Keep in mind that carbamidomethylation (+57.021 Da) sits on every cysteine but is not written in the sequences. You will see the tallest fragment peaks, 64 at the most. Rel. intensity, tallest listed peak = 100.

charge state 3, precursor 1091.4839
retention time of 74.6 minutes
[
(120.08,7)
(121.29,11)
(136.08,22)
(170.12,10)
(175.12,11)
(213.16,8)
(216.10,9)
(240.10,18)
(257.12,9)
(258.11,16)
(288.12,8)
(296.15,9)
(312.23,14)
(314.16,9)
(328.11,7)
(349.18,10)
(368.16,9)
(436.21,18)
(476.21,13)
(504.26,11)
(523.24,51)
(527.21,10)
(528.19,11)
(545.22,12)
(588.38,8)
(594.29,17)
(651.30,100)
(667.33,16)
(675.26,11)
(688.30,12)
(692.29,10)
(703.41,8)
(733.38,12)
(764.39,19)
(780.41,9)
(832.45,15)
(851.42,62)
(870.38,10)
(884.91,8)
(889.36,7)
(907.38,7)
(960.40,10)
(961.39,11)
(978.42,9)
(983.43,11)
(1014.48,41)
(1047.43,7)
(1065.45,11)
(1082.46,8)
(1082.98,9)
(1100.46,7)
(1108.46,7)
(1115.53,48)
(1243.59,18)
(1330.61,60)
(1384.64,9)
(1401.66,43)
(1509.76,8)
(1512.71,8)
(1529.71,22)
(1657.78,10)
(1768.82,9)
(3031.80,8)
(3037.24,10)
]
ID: QESEAFSQASATSYQQQASQTYSLGASSSSR (very strong, 99%)
Mods: none; Error: -6.2 ppm; Intensity explained: 72%; Order taken from the database: Q1-E2, S3-A5, S7-Q8, A9-S10, A11-Q15
Peak annotations:
120.08,imm(F)
136.08,imm(Y)
175.12,y(1)
216.10,int. SQ
240.10,b(2)-H2O
257.12,int. QQ
258.11,b(2)
288.12,int. SEA
328.11,b(3)-NH3
349.18,y(3)
436.21,y(4)
523.24,y(5)
527.21,b(5)-H2O
528.19,b(5)-NH3
545.22,b(5)
594.29,y(6)
651.30,y(7)
675.26,b(6)-NH3
692.29,b(6)
764.39,y(8)
851.42,y(9)
884.91,y(17)-NH3 2+
889.36,b(8)-H2O
907.38,b(8)
960.40,b(9)-H2O
961.39,b(9)-NH3
1014.48,y(10)
1047.43,b(10)-H2O
1065.45,b(10)
1115.53,y(11)
1243.59,y(12)
1330.61,y(13)
1401.66,y(14)
1529.71,y(15)
1657.78,y(16)

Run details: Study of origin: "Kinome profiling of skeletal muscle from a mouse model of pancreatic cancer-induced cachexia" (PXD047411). Source organism: Mus musculus. Recorded for this sample: strain: C57BL/6J; material: quadriceps muscle; extract: multiplexed kinase inhibitor bead enrichment. The digest was prepared with trypsin. Instrument = Q Exactive HF; fragmentation = HCD.